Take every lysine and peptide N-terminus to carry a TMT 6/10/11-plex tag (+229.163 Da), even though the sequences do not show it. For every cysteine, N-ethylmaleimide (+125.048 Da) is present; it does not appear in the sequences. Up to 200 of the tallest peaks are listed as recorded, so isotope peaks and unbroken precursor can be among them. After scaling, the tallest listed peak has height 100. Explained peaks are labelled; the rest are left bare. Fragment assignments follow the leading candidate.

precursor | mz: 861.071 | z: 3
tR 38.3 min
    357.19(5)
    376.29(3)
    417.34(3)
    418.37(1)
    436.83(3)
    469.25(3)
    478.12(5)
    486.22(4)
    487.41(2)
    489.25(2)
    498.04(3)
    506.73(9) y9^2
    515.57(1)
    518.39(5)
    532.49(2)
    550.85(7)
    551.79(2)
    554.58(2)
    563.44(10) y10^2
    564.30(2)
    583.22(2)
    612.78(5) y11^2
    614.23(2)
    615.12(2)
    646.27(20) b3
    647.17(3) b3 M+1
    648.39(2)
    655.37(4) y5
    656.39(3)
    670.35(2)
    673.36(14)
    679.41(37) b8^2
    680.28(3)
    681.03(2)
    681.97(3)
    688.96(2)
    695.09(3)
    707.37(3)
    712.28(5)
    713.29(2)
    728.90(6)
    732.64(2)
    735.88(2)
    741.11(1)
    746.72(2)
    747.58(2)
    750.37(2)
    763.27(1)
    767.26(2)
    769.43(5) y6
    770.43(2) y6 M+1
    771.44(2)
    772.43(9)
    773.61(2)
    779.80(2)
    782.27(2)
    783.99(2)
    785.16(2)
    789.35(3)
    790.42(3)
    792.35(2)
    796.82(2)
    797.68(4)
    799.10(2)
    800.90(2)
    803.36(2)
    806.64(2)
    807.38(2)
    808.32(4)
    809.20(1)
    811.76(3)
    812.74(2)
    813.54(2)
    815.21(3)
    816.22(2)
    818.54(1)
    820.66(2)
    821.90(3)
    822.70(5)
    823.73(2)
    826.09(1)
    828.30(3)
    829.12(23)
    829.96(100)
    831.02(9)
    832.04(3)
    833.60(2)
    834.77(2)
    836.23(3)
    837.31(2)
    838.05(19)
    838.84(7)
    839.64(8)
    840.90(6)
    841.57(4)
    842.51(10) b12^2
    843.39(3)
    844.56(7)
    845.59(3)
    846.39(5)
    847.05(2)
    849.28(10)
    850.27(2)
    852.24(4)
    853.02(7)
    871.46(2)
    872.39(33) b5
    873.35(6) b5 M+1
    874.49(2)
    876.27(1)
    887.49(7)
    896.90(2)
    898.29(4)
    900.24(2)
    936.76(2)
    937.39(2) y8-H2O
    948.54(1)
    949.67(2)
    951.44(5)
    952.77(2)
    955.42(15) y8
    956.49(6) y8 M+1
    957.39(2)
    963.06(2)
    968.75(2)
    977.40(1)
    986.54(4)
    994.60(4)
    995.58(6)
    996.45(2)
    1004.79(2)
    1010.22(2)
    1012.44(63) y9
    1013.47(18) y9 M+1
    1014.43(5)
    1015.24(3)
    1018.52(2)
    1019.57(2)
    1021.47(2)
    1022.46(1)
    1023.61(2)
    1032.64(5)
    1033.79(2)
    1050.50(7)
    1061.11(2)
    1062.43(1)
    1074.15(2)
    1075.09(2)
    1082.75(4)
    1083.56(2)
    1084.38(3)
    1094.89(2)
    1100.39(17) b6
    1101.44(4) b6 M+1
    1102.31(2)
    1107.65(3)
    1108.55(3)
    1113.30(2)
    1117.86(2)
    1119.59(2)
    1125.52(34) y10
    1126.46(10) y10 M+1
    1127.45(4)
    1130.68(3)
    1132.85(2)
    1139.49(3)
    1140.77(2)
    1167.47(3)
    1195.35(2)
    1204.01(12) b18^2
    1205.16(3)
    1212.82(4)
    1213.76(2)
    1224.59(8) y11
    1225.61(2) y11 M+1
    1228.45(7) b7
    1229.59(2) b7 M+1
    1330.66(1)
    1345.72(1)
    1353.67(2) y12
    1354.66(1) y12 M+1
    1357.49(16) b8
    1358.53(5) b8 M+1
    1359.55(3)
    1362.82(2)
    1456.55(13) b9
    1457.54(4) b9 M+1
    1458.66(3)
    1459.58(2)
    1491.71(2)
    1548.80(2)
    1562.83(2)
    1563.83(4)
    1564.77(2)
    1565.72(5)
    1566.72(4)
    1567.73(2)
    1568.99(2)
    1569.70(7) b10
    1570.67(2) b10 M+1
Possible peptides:
* STCPECQEVIGGENHTLER (prob. 99%)
Modified residues: only the fixed ones | Calculated monoisotopic mass: 2580.1787 Da | Intensity explained: 39% | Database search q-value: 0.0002 | From protein: NFX1-type zinc finger-containing protein 1 (Znfx1, Q8R151) | Location: 1858-1876 | Organism: Mus musculus | Measured neutral mass: 2580.191 Da | Order not fixed by the main ion series: S1-C3, P4-E5, H15-E18

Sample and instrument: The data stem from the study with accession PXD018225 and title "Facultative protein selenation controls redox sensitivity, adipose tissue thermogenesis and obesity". Species of origin: Mus musculus. The protease used was trypsin. Spectra were acquired by CID fragmentation; the instrument was LTQ Orbitrap Velos. Fragment tolerance: 0.5 m/z.